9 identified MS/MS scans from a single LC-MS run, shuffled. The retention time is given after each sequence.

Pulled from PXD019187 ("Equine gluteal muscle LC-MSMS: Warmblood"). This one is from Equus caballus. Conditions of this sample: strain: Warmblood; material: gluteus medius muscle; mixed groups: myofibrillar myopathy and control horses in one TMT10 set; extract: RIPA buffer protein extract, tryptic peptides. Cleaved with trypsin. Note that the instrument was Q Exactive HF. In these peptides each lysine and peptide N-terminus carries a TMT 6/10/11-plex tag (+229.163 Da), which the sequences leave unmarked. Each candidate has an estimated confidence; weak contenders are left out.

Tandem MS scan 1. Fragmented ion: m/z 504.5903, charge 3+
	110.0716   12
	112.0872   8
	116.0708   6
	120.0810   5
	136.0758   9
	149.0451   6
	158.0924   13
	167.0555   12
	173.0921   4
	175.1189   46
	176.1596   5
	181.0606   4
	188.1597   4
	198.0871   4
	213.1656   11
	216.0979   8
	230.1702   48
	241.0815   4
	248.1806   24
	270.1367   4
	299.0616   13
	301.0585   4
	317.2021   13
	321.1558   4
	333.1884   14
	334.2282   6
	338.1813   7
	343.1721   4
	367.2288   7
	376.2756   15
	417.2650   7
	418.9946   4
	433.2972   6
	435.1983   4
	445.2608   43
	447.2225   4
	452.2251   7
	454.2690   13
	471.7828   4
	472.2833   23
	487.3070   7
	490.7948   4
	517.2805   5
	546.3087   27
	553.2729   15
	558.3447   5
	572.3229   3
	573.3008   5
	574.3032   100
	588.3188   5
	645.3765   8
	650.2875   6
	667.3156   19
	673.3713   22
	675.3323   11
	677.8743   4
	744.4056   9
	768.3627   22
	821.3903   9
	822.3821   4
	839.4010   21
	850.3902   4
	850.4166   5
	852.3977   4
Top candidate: SQEVATNTNYR - firm
Ion assignments: 175.1189 is y1; 338.1813 is y2; 452.2251 is y3; 553.2729 is y4; 667.3156 is y5; 768.3627 is y6; 839.4010 is y7; 317.2021 is b1; 445.2608 is b2; 574.3032 is b3; 673.3713 is b4; 744.4056 is b5; 158.0924 is y1-NH3; 321.1558 is y2-NH3; 435.1983 is y3-NH3; 650.2875 is y5-NH3; 821.3903 is y7-H2O; 417.2650 is a2; 546.3087 is a3; 645.3765 is a4; 173.0921 is int. AT; 198.0871 is int. TN-H2O; 216.0979 is int. TN; 112.0872 is R-NH3 immonium; 136.0758 is Y immonium; 230.1702 is cleaved tag; 822.3821 is y7-H2O+i
RT (min): 32.8

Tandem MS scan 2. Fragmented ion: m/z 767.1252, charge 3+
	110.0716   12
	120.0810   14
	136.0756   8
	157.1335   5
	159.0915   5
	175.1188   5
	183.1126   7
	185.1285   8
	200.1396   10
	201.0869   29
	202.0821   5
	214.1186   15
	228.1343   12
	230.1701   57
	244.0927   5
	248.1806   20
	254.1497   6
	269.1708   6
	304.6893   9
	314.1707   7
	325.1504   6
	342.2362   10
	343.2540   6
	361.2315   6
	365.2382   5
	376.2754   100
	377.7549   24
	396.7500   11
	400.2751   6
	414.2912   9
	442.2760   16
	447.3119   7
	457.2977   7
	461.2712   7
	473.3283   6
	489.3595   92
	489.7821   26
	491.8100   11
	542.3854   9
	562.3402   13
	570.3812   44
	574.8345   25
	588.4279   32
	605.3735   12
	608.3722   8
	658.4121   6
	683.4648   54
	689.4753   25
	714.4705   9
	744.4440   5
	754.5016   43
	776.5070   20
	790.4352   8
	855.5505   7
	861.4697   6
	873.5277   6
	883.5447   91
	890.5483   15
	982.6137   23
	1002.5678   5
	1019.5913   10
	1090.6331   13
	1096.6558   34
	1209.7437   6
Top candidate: LGGIIAEVNLAENSTVIK - firm
Ion assignments: 376.2754 is y1; 489.3595 is y2; 588.4279 is y3; 689.4753 is y4; 776.5070 is y5; 890.5483 is y6; 1019.5913 is y7; 1090.6331 is y8; 343.2540 is b1; 400.2751 is b2; 457.2977 is b3; 570.3812 is b4; 683.4648 is b5; 754.5016 is b6; 883.5447 is b7; 982.6137 is b8; 1096.6558 is b9; 1209.7437 is b10; 873.5277 is y6-NH3; 1002.5678 is y7-NH3; 542.3854 is a4; 855.5505 is a7; 157.1335 is int. IA-CO; 185.1285 is int. IA; 200.1396 is int. NL-CO; 201.0869 is int. AE; 202.0821 is int. NS; 214.1186 is int. VN; 228.1343 is int. NL; 244.0927 is int. EN; 314.1707 is int. IAE; 230.1701 is cleaved tag
RT (min): 92.5

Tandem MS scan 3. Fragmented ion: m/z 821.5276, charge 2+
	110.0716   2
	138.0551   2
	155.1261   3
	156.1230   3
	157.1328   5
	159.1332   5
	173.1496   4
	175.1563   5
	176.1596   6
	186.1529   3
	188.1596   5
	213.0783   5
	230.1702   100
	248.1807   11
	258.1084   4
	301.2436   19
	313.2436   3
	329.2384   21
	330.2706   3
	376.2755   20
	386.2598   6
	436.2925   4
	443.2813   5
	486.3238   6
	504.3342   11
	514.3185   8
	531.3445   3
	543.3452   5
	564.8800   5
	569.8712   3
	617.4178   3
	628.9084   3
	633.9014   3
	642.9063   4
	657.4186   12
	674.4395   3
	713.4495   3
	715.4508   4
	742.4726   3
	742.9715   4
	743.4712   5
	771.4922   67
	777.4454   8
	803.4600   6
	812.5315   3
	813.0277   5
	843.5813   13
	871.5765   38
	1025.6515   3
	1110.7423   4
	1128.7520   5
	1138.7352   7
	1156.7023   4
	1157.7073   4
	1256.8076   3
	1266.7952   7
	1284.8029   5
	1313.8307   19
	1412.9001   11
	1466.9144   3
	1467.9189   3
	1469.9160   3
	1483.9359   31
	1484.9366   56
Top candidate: VGGAKPGLQK - firm
Ion assignments: 376.2755 is y1; 504.3342 is y2; 617.4178 is y3; 674.4395 is y4; 771.4922 is y5; 1128.7520 is y6; 564.8800 is y6^2; 1256.8076 is y8; 628.9084 is y8^2; 1313.8307 is y9; 657.4186 is y9^2; 329.2384 is b1; 386.2598 is b2; 443.2813 is b3; 514.3185 is b4; 871.5765 is b5; 436.2925 is b5^2; 1025.6515 is b7; 1138.7352 is b8; 569.8712 is b8^2; 1266.7952 is b9; 633.9014 is b9^2; 486.3238 is y2-H2O; 301.2436 is a1; 843.5813 is a5; 1110.7423 is a8; 812.5315 is precursor-H2O^2; 813.0277 is precursor-NH3^2; 543.3452 is int. GGAK; 230.1702 is cleaved tag
RT (min): 41.7

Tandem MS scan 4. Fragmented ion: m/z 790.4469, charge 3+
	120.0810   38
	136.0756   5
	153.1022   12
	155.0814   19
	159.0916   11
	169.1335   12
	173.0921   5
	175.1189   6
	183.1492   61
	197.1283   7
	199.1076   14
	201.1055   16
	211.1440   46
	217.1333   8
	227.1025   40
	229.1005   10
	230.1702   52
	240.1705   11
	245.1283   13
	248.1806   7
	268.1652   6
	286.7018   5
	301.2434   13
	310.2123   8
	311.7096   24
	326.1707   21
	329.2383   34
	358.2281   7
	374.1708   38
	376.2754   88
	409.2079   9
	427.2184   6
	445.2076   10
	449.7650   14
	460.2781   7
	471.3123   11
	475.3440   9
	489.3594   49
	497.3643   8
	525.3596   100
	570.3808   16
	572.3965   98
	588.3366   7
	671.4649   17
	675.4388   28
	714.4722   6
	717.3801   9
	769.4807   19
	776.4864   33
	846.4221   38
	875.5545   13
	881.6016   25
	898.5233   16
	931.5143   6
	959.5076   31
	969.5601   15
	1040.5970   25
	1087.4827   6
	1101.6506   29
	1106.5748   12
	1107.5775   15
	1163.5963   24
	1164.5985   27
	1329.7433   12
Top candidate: VPVPFEAAPMPEVTWLK - firm
Ion assignments: 376.2754 is y1; 489.3594 is y2; 675.4388 is y3; 776.4864 is y4; 875.5545 is y5; 1101.6506 is y7; 1329.7433 is y9; 329.2383 is b1; 525.3596 is b3; 769.4807 is b5; 898.5233 is b6; 969.5601 is b7; 1040.5970 is b8; 301.2434 is a1; 497.3643 is a3; 326.1707 is int. PEV; 374.1708 is int. PFE; 427.2184 is int. PEVT; 445.2076 is int. PFEA; 120.0810 is F immonium; 159.0916 is W immonium; 230.1702 is cleaved tag
RT (min): 93.8

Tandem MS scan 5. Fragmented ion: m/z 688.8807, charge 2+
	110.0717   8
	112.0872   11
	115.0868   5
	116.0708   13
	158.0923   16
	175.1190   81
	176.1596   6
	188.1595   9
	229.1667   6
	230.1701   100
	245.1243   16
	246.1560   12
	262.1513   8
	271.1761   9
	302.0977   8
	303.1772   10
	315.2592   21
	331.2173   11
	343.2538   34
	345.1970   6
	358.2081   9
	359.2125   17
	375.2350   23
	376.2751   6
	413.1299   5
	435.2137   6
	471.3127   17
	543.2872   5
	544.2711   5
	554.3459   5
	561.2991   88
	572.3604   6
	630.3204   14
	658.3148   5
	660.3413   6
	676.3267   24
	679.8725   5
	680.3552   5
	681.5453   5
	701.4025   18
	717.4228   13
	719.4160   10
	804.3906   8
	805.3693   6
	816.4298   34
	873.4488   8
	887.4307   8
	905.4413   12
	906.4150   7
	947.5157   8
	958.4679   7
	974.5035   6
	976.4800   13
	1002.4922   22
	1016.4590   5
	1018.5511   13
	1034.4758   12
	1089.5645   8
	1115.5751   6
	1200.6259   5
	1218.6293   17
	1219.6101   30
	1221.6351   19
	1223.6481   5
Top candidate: EATEGSTAILR - firm
Ion assignments: 175.1190 is y1; 717.4228 is y7; 947.5157 is y9; 1018.5511 is y10; 359.2125 is b1; 660.3413 is b4; 804.3906 is b6; 905.4413 is b7; 976.4800 is b8; 1089.5645 is b9; 158.0923 is y1-NH3; 271.1761 is y2-NH3; 887.4307 is b7-H2O; 958.4679 is b8-H2O; 331.2173 is a1; 679.8725 is precursor-H2O^2; 112.0872 is R-NH3 immonium; 230.1701 is cleaved tag
RT (min): 43.5

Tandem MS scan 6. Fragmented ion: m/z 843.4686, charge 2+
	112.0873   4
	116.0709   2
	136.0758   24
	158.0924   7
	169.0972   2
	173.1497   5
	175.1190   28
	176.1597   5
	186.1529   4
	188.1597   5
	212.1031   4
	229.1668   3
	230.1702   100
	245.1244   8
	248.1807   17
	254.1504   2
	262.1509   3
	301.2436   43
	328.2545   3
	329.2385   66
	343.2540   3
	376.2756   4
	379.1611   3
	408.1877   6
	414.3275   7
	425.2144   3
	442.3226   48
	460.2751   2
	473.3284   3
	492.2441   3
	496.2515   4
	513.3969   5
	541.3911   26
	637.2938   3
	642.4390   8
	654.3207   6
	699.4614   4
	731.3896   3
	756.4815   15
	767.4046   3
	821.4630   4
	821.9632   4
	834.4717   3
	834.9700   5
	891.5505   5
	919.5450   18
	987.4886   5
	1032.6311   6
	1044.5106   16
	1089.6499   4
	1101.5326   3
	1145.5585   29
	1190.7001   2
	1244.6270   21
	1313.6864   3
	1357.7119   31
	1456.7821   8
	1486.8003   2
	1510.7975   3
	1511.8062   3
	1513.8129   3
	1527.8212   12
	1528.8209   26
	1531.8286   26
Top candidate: VLVTGGYIGTAYSR - firm
Ion assignments: 175.1190 is y1; 262.1509 is y2; 425.2144 is y3; 496.2515 is y4; 654.3207 is y6; 767.4046 is y7; 987.4886 is y9; 1044.5106 is y10; 1145.5585 is y11; 1244.6270 is y12; 1357.7119 is y13; 329.2385 is b1; 442.3226 is b2; 541.3911 is b3; 642.4390 is b4; 699.4614 is b5; 756.4815 is b6; 919.5450 is b7; 1032.6311 is b8; 1089.6499 is b9; 1190.7001 is b10; 158.0924 is y1-NH3; 245.1244 is y2-NH3; 408.1877 is y3-NH3; 637.2938 is y6-NH3; 301.2436 is a1; 414.3275 is a2; 513.3969 is a3; 891.5505 is a7; 834.4717 is precursor-H2O^2; 379.1611 is int. TGGY; 112.0873 is R-NH3 immonium; 136.0758 is Y immonium; 230.1702 is cleaved tag; 834.9700 is precursor-H2O^2+i
RT (min): 66.9

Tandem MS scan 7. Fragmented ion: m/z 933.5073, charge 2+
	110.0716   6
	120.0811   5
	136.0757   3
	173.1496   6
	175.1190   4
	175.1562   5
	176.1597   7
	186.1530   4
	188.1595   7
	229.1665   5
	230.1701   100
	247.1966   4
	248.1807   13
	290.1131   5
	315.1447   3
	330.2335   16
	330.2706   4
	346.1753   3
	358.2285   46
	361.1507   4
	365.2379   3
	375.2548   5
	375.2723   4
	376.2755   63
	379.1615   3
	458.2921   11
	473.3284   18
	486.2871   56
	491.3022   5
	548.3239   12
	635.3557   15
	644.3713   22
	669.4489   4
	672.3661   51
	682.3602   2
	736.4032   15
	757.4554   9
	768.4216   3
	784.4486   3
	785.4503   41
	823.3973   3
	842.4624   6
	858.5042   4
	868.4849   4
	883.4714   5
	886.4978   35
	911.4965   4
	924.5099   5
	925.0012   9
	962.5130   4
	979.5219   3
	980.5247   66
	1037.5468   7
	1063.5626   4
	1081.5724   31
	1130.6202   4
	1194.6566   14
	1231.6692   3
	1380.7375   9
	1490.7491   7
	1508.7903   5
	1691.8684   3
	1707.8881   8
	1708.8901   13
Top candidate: QQWITPFTSGDK - firm
Ion assignments: 376.2755 is y1; 491.3022 is y2; 548.3239 is y3; 635.3557 is y4; 736.4032 is y5; 883.4714 is y6; 980.5247 is y7; 1081.5724 is y8; 1194.6566 is y9; 1380.7375 is y10; 1508.7903 is y11; 358.2285 is b1; 486.2871 is b2; 672.3661 is b3; 785.4503 is b4; 886.4978 is b5; 1130.6202 is b7; 1231.6692 is b8; 1490.7491 is b11; 962.5130 is y7-H2O; 1063.5626 is y8-H2O; 682.3602 is y10-NH3^2; 768.4216 is b4-NH3; 868.4849 is b5-H2O; 330.2335 is a1; 458.2921 is a2; 644.3713 is a3; 757.4554 is a4; 858.5042 is a5; 924.5099 is precursor-H2O^2; 925.0012 is precursor-NH3^2; 315.1447 is int. QW; 346.1753 is int. TPF; 120.0811 is F immonium; 230.1701 is cleaved tag
RT (min): 72.8

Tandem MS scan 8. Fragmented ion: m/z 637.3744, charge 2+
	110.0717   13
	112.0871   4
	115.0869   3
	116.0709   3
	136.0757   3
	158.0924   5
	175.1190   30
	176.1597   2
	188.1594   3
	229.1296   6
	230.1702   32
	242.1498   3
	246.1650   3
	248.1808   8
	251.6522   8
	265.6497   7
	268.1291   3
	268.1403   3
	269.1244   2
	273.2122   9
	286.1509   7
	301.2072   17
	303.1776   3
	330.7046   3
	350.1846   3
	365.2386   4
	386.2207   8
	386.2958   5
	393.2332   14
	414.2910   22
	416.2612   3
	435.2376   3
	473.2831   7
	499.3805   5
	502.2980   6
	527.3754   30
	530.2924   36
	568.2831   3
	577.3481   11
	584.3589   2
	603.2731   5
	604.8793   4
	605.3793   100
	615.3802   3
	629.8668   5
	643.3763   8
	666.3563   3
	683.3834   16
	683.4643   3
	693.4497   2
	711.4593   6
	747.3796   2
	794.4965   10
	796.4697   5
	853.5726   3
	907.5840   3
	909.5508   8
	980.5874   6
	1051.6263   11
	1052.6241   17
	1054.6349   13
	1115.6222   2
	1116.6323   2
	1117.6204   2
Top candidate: ALLPSM(+15.99)IQR - firm
Ion assignments: 175.1190 is y1; 303.1776 is y2; 416.2612 is y3; 747.3796 is y6; 301.2072 is b1; 414.2910 is b2; 527.3754 is b3; 711.4593 is b5; 158.0924 is y1-NH3; 286.1509 is y2-NH3; 683.3834 is y6-CH4SO; 796.4697 is y7-CH4SO; 909.5508 is y8-CH4SO; 693.4497 is b5-H2O; 794.4965 is b6-CH4SO; 907.5840 is b7-CH4SO; 273.2122 is a1; 386.2958 is a2; 499.3805 is a3; 683.4643 is a5; 605.3793 is precursor-CH4SO^2; 112.0871 is R-NH3 immonium; 230.1702 is cleaved tag
RT (min): 53.0

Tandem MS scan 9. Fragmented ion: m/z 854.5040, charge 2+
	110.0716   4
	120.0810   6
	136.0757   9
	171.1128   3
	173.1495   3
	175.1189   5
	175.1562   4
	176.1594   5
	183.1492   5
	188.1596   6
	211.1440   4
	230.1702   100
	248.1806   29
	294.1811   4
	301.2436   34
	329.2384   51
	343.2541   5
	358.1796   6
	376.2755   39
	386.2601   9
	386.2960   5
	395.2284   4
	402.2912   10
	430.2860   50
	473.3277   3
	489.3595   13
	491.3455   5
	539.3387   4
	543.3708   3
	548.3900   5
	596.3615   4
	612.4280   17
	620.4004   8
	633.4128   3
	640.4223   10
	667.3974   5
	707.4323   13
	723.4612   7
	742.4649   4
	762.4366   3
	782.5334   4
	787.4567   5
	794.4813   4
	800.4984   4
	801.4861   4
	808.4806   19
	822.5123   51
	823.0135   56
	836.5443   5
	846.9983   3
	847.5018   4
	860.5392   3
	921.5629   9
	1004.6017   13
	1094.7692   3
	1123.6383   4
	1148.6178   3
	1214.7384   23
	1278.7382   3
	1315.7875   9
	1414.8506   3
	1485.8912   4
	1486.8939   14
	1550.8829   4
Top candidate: VTPIM(+15.99)ITSMLK - firm
Ion assignments: 376.2755 is y1; 489.3595 is y2; 620.4004 is y3; 707.4323 is y4; 808.4806 is y5; 921.5629 is y6; 1278.7382 is y9; 329.2384 is b1; 430.2860 is b2; 640.4223 is b4; 787.4567 is b5; 1004.6017 is y7-CH4SO; 1214.7384 is y9-CH4SO; 1315.7875 is y10-CH4SO; 723.4612 is b5-CH4SO; 836.5443 is b6-CH4SO; 301.2436 is a1; 402.2912 is a2; 612.4280 is a4; 822.5123 is precursor-CH4SO^2; 358.1796 is int. PIM(+15.99); 230.1702 is cleaved tag; 823.0135 is precursor-CH4SO^2+i
RT (min): 80.2